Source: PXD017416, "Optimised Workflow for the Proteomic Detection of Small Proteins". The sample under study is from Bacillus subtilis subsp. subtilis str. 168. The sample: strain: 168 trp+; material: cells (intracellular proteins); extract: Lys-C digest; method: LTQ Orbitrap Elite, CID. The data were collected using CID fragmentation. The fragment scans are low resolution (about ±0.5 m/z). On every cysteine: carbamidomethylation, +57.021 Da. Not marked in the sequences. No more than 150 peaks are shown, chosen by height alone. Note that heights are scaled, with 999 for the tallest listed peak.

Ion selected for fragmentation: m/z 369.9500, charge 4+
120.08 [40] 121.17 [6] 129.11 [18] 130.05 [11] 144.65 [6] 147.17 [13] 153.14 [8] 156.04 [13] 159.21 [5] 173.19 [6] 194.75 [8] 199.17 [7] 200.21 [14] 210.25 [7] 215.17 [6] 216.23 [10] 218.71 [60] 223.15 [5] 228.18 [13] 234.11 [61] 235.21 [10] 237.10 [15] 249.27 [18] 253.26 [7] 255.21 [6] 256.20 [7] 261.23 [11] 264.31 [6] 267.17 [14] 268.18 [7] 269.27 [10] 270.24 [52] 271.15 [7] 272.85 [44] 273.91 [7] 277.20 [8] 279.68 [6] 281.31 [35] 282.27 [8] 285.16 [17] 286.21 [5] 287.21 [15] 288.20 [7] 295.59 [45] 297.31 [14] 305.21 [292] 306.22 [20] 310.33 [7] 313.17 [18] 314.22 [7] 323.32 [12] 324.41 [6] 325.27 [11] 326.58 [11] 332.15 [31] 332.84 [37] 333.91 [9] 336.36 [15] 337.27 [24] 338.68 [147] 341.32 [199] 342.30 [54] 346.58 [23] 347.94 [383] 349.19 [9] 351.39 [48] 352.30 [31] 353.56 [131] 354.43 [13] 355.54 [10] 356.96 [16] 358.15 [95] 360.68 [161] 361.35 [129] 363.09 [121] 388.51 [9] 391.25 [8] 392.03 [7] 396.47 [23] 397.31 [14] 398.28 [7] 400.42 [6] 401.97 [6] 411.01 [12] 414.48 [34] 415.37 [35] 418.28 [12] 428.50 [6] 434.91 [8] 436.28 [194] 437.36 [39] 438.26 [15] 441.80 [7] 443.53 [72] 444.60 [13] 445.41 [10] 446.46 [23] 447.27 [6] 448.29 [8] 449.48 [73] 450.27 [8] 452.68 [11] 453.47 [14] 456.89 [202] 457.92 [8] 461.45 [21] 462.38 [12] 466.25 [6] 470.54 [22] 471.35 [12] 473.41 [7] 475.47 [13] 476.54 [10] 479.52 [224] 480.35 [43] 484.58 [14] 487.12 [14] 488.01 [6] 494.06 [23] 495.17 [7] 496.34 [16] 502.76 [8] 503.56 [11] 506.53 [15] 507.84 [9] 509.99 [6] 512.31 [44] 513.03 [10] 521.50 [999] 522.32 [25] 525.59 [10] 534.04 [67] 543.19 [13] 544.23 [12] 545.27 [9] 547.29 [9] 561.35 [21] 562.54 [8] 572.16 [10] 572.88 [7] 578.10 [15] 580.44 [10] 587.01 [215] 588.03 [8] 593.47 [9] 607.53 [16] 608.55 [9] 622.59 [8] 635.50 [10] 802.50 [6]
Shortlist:
- MRGQIRGLEMASK - confident, 99%
PTMs: none; Calculated monoisotopic mass: 1475.7701 Da; Explained intensity: 45%; Bonds covered: 5 of 12; Protein match: Flagellin (hag, P02968); Protein positions: 52-64; Protein's organism: Bacillus subtilis; Measured neutral mass: 1475.771 Da; Order taken from the database: M1-I5, R6-L8, S12-K13
What each peak is: y2 = 234.11, b2-H2O = 270.24, y3 = 305.21, b9³⁺ = 347.94, b6-H2O²⁺ or b6-NH3²⁺ = 363.09, y4 = 436.28, y4 isotope = 437.36, y8²⁺ = 446.46, b8²⁺ = 456.89, b9²⁺ = 521.50, b10²⁺ = 587.01